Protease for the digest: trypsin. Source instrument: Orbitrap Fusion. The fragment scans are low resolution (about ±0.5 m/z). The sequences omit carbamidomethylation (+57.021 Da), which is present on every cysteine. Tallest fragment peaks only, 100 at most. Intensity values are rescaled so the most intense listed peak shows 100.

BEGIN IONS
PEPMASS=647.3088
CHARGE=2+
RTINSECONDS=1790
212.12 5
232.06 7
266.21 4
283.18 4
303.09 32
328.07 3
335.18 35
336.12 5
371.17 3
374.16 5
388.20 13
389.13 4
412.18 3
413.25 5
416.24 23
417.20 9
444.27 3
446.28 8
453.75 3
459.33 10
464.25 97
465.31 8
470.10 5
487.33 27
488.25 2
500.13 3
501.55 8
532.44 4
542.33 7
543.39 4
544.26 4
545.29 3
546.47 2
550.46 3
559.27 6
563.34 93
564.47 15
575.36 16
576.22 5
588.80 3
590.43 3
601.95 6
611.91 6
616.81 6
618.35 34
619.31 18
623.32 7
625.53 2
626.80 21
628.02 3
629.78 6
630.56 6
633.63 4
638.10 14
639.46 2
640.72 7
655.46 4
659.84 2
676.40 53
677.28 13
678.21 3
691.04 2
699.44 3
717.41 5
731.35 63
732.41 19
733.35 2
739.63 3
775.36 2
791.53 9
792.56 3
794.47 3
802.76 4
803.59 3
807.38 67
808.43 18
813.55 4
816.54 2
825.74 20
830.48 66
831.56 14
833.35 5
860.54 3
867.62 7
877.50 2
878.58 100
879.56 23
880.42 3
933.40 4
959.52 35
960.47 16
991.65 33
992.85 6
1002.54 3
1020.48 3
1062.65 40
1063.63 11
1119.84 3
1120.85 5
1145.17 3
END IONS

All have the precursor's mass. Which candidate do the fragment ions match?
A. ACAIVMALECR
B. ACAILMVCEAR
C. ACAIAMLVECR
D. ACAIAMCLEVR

C (ACAIAMLVECR).

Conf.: confident, 99%
Annotated peaks:
y2 +CR 335.18
y3 +E 464.25
y4 +V 563.34
y5 +L 676.40
y6 +M 807.38
y7 +A 878.58
y8 +I 991.65
y9 +A 1062.65
b2 +AC 232.06
b3 +A 303.09
b4 +I 416.24
b5 +A 487.33
b6 +M 618.35
b7 +L 731.35
b8 +V 830.48
b9 +E 959.52
y3-H2O 446.28
y7-H2O 860.54
a4 388.20
a5 459.33
b4 iso1 417.20
y3 iso1 465.31
b5 iso1 488.25
y4 iso1 564.47
b6 iso1 619.31
y5 iso1 677.28
b7 iso1 732.41
y6 iso1 808.43
b8 iso1 831.56
y7 iso1 879.56
b9 iso1 960.47
y9 iso1 1063.63